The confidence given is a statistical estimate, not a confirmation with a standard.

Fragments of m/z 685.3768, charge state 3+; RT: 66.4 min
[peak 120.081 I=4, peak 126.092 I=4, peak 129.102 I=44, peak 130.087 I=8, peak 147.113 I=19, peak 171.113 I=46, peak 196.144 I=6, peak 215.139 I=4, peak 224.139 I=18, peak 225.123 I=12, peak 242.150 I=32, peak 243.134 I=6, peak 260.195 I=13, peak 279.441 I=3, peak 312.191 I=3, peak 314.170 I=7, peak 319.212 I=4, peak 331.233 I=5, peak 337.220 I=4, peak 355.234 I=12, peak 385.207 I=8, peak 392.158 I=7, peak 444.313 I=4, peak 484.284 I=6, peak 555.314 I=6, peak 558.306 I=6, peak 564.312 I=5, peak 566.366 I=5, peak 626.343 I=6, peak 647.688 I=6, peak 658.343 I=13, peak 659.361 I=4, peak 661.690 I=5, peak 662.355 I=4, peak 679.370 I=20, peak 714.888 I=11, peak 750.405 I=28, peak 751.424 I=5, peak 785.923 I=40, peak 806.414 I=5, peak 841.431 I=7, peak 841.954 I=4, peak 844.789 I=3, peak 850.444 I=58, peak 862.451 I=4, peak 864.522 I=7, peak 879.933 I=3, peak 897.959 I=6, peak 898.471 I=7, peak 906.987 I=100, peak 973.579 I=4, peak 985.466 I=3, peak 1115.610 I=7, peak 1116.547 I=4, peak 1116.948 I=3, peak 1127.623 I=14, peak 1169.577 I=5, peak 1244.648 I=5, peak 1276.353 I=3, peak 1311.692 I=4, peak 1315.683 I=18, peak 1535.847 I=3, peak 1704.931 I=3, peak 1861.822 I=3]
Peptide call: [Acetyl]-AKLEAAIAEAEERGELALK, 0.99
Calculated monoisotopic mass: 2053.1055 Da
Precursor error: +1.5 ppm
Cleavages seen: 13 of 18
Protein's organism: Homo sapiens
Observed mass: 2053.109 Da
Ions assigned: 129.10 is y1-H2O; 130.09 is y1-NH3; 147.11 is y1; 215.14 is int. LE-CO; 224.14 is b2-H2O; 225.12 is b2-NH3; 242.15 is b2; 243.13 is int. LE; 260.20 is y2; 314.17 is int. LEA; 331.23 is y3; 337.22 is b3-H2O; 355.23 is b3; 385.21 is int. LEAA; 444.31 is y4; 555.31 is b5; 558.31 is y10^2+; 626.34 is b6; 647.69 is y18^3+; 658.34 is y12^2+; 679.37 is precursor-H2O^3+; 714.89 is y13^2+; 750.41 is y14^2+; 785.92 is y15^2+; 841.43 is y16-H2O^2+; 850.44 is y16^2+; 862.45 is b16^2+; 897.96 is b17^2+; 898.47 is y17-NH3^2+; 906.99 is y17^2+; 1115.61 is y10; 1244.65 is y11; 1315.68 is y12

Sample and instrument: The sample was taken from Homo sapiens. Digestion was done with trypsin. The spectra were recorded with HCD fragmentation.